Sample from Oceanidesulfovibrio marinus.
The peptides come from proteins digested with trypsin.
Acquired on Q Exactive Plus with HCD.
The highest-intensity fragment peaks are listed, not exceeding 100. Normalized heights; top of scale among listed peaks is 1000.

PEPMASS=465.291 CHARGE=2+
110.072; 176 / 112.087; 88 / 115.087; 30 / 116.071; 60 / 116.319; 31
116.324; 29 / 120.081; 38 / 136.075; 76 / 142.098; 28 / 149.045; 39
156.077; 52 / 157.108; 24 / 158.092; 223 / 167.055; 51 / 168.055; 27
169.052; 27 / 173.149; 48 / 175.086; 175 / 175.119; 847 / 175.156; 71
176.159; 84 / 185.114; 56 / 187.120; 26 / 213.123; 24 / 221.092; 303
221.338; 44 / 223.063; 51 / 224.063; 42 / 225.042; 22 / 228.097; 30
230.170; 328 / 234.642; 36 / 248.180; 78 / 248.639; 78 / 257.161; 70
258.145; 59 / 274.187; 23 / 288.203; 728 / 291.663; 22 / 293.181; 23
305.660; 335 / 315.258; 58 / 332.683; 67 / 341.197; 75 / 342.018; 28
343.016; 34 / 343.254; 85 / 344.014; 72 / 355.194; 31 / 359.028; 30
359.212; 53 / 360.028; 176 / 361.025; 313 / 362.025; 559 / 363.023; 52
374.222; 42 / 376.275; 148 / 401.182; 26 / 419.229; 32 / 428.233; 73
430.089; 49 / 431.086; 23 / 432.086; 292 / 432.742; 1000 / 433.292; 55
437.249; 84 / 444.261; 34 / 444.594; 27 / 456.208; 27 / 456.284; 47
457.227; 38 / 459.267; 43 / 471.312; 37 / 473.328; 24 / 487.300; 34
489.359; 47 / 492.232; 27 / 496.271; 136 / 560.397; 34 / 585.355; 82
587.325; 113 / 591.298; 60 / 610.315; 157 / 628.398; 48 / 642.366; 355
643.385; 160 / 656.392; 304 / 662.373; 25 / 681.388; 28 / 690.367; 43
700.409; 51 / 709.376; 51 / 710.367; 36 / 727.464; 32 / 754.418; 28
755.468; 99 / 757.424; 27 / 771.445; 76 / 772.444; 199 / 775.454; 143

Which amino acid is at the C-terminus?
R = arginine.

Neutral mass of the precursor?
That works out to 928.567 Da: (m/z − 1.00728) × 2.

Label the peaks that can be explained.
175.119: y1
274.187: y2
459.267: y5
587.325: y6
343.254: b1
471.312: b2
585.355: b4
656.392: b5
157.108: y1-18
158.092: y1-17
257.161: y2-17
315.258: a1
628.398: a5
456.284: precursor-18(2+)
112.087: imm. R-17
230.170: cleaved tag

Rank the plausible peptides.
1. [TMT6plex]-LQGGAVR (prob. 95%)

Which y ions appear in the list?
y1, y2, y5 and y6.

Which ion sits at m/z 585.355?
m/z 585.355 corresponds to b4, i.e. the first 4 residues (LQGG), charge 1+.

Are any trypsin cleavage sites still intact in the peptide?
No.

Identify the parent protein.
Methyltransferase domain-containing protein (E8L03_05090, A0ABX6NCL6), residues 23 to 29 (other genes whose proteins hold it: 1).